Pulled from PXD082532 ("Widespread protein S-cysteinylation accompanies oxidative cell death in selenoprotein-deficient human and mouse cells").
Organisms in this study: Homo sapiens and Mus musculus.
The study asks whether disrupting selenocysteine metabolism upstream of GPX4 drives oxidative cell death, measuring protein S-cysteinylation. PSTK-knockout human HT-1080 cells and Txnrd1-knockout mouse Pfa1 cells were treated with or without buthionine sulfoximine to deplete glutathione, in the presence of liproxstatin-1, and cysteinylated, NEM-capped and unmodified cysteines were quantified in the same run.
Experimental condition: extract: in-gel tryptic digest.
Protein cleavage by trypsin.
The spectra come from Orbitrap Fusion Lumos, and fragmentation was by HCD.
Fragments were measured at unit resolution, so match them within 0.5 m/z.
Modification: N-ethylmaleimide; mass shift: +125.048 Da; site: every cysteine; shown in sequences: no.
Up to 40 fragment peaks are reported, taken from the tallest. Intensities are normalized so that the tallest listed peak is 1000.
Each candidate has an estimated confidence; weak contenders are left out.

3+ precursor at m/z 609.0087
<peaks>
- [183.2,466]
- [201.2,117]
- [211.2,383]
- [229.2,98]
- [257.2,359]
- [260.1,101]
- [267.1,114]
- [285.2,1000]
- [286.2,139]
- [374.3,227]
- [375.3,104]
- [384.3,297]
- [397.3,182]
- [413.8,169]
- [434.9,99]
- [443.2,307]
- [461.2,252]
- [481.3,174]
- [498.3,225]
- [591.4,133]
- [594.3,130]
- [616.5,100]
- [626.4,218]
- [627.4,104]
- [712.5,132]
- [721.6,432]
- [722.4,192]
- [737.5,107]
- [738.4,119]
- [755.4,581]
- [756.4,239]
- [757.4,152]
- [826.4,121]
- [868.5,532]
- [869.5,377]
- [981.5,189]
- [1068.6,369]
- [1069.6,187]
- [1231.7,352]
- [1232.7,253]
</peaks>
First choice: [Acetyl]-IEVPLYSLLEQTHLK, probability 85%; alternatively another sequence or form, probability 15%
Modified residues: acetylation on the N-terminus
Elemental formula: C85H137N19O25
Explained intensity: 74%
Backbone bonds with an ion: 12 of 14
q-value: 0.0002
Taxon: Homo sapiens
Neutral mass: 1824.004 Da
Residues whose order the peaks leave open: I1-E2, L14-K15
Fragment annotation: a2 (257.2), y2 (260.1), b2-18 (267.1), b2 (285.2), b3 (384.3), y3 (397.3), b7-18(2+) (413.8), y7(2+) (434.9), b4 (481.3), y4 (498.3), b10-18(2+) (591.4), b5 (594.3), y10(2+) (616.5), y5 (626.4), y5 iso1 (627.4), y12-18(2+) (712.5), y12(2+) (721.6), y6-17 (738.4), y6 (755.4), y6 iso1 (756.4), b7-18 or y14-18(2+) (826.4), y7 (868.5), y7 iso1 (869.5), y8 (981.5), y9 (1068.6), y9 iso1 (1069.6), y10 (1231.7), y10 iso1 (1232.7)